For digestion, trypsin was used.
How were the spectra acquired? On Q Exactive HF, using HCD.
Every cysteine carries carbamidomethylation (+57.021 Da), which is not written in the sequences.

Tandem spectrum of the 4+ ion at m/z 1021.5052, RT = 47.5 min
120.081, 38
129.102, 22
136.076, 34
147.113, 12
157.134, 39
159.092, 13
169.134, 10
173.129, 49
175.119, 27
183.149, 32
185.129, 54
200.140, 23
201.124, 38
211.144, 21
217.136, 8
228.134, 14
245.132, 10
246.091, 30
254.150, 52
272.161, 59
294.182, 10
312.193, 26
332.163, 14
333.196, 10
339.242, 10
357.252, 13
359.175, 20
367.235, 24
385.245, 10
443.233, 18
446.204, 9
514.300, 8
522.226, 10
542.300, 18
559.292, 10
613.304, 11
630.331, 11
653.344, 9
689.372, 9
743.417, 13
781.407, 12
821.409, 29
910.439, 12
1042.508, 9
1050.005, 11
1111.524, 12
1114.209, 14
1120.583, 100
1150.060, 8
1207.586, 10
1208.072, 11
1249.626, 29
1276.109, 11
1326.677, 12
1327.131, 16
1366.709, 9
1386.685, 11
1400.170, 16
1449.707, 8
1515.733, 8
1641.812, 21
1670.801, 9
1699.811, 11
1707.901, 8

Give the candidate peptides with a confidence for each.
  LASLMNLPITMVFTHDSIGVGEDGPTHEPIEQYAMLR, 0.99

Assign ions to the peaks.
imm(F) at 120.081; imm(Y) at 136.076; a2 at 157.134; int(SL-CO) at 173.129; y1 at 175.119; int(LP-CO) at 183.149; b2 at 185.129; int(NL-CO) at 200.140; int(SL) at 201.124; int(LP) at 211.144; int(LM-CO) at 217.136; int(NL) at 228.134; int(LM) at 245.132; int(MN) at 246.091; b3-H2O at 254.150; b3 at 272.161; int(PIT-H2O) at 294.182; int(PIT) at 312.193; int(SLM) at 332.163; a4 at 357.252; int(LMN) at 359.175; b4-H2O at 367.235; b4 at 385.245; int(PITM) at 443.233; int(PITMV) at 542.300; b6-NH3 at 613.304; b6 at 630.331; y5 at 653.344; int(PITMVF) at 689.372; b7 at 743.417; y6 at 781.407; y14++ at 821.409; y7 at 910.439; y19++ at 1050.005; y30+++ at 1114.209; y9 at 1120.583; y21++ at 1150.060; y22++ at 1207.586; y10 at 1249.626; y23++ at 1276.109; y11 at 1386.685; y25++ at 1400.170; y26++ at 1449.707; y14 at 1641.812; y30++ at 1670.801

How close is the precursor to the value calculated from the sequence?
Error -0.8 ppm vs. calculated m/z 1021.5061.

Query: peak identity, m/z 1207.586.
The signal at m/z 1207.586 corresponds to y22++, namely the last 22 residues (DSIGVGEDGPTHEPIEQYAMLR), charge 2+.